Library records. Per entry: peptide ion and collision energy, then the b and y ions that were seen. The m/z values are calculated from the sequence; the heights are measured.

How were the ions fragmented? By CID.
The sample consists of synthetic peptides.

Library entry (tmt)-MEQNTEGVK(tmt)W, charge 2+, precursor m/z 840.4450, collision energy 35
Peak: 361.21, Intensity: 90 b1
Peak: 490.25, Intensity: 190 b2
Peak: 562.36, Intensity: 260 y2
Peak: 618.31, Intensity: 100 b3
Peak: 661.42, Intensity: 40 y3
Peak: 718.44, Intensity: 400 y4
Peak: 732.35, Intensity: 120 b4
Peak: 738.40, Intensity: 999 b9^2
Peak: 833.40, Intensity: 30 b5
Peak: 847.49, Intensity: 50 y5
Peak: 948.54, Intensity: 120 y6
Peak: 962.45, Intensity: 300 b6
Peak: 1019.47, Intensity: 100 b7
Peak: 1062.58, Intensity: 120 y7
Peak: 1118.53, Intensity: 250 b8
Peak: 1190.64, Intensity: 120 y8
Peak: 1319.68, Intensity: 140 y9

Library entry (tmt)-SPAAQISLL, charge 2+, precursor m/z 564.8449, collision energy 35
Peak: 245.19, Intensity: 200 y2
Peak: 332.22, Intensity: 400 y3
Peak: 445.30, Intensity: 400 y4
Peak: 485.29, Intensity: 400 b3
Peak: 684.39, Intensity: 599 b5
Peak: 797.47, Intensity: 999 b6
Peak: 884.50, Intensity: 599 b7

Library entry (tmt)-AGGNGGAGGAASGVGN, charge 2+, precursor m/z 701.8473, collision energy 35
Peak: 289.15, Intensity: 77 y3
Peak: 301.21, Intensity: 154 b1
Peak: 346.17, Intensity: 231 y4
Peak: 358.23, Intensity: 38 b2
Peak: 415.25, Intensity: 115 b3
Peak: 433.20, Intensity: 423 y5
Peak: 504.24, Intensity: 384 y6
Peak: 529.29, Intensity: 538 b4
Peak: 575.28, Intensity: 115 y7
Peak: 586.31, Intensity: 115 b5
Peak: 632.30, Intensity: 115 y8
Peak: 643.34, Intensity: 231 b6
Peak: 689.32, Intensity: 307 y9
Peak: 714.37, Intensity: 423 b7
Peak: 760.36, Intensity: 115 y10
Peak: 771.39, Intensity: 154 b8
Peak: 817.38, Intensity: 38 y11
Peak: 828.42, Intensity: 115 b9
Peak: 874.40, Intensity: 115 y12
Peak: 899.45, Intensity: 653 b10
Peak: 970.49, Intensity: 999 b11
Peak: 1057.52, Intensity: 538 b12
Peak: 1102.49, Intensity: 77 y15
Peak: 1114.54, Intensity: 346 b13
Peak: 1213.61, Intensity: 192 b14

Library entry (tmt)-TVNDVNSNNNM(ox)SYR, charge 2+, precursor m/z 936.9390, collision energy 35
Peak: 430.29, Intensity: 111 b2
Peak: 659.36, Intensity: 999 b4
Peak: 758.42, Intensity: 222 b5
Peak: 872.47, Intensity: 111 b6
Peak: 1214.52, Intensity: 444 y10

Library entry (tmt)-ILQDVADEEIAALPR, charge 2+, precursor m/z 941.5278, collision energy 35
Peak: 343.25, Intensity: 421 b1
Peak: 385.26, Intensity: 26 y3
Peak: 456.34, Intensity: 394 b2
Peak: 527.33, Intensity: 79 y5
Peak: 584.40, Intensity: 289 b3
Peak: 640.41, Intensity: 315 y6
Peak: 699.42, Intensity: 973 b4
Peak: 713.86, Intensity: 131 y13^2
Peak: 769.46, Intensity: 210 y7
Peak: 770.40, Intensity: 158 y14^2
Peak: 798.49, Intensity: 421 b5
Peak: 869.53, Intensity: 237 b6
Peak: 898.50, Intensity: 999 y8
Peak: 984.56, Intensity: 605 b7
Peak: 1013.53, Intensity: 184 y9
Peak: 1084.56, Intensity: 289 y10
Peak: 1113.60, Intensity: 131 b8
Peak: 1183.63, Intensity: 894 y11
Peak: 1242.64, Intensity: 342 b9
Peak: 1298.66, Intensity: 342 y12
Peak: 1355.73, Intensity: 53 b10
Peak: 1426.76, Intensity: 342 b11
Peak: 1497.80, Intensity: 184 b12
Peak: 1539.80, Intensity: 579 y14
Peak: 1610.88, Intensity: 105 b13
Peak: 1707.94, Intensity: 79 b14

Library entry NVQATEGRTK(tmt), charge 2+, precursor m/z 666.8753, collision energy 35
Peak: 214.12, Intensity: 50 b2
Peak: 342.18, Intensity: 190 b3
Peak: 376.28, Intensity: 290 y1
Peak: 410.25, Intensity: 30 y5^2
Peak: 413.21, Intensity: 130 b4
Peak: 460.77, Intensity: 70 y6^2
Peak: 477.32, Intensity: 430 y2
Peak: 479.24, Intensity: 40 b9^2
Peak: 496.29, Intensity: 150 y7^2
Peak: 514.26, Intensity: 20 b5
Peak: 560.32, Intensity: 999 y8^2
Peak: 609.85, Intensity: 400 y9^2
Peak: 633.42, Intensity: 80 y3
Peak: 643.30, Intensity: 120 b6
Peak: 690.45, Intensity: 450 y4
Peak: 700.33, Intensity: 20 b7
Peak: 819.49, Intensity: 250 y5
Peak: 856.43, Intensity: 180 b8
Peak: 920.54, Intensity: 380 y6
Peak: 957.47, Intensity: 120 b9
Peak: 991.57, Intensity: 460 y7
Peak: 1119.63, Intensity: 210 y8

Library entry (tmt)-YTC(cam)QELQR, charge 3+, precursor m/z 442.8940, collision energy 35
Peak: 175.12, Intensity: 912 y1
Peak: 273.16, Intensity: 261 y4^2
Peak: 303.18, Intensity: 282 y2
Peak: 337.19, Intensity: 239 y5^2
Peak: 393.23, Intensity: 348 b1
Peak: 416.26, Intensity: 586 y3
Peak: 417.20, Intensity: 999 y6^2
Peak: 467.72, Intensity: 87 y7^2
Peak: 494.28, Intensity: 630 b2
Peak: 545.30, Intensity: 434 y4
Peak: 654.31, Intensity: 130 b3
Peak: 673.36, Intensity: 630 y5
Peak: 833.39, Intensity: 87 y6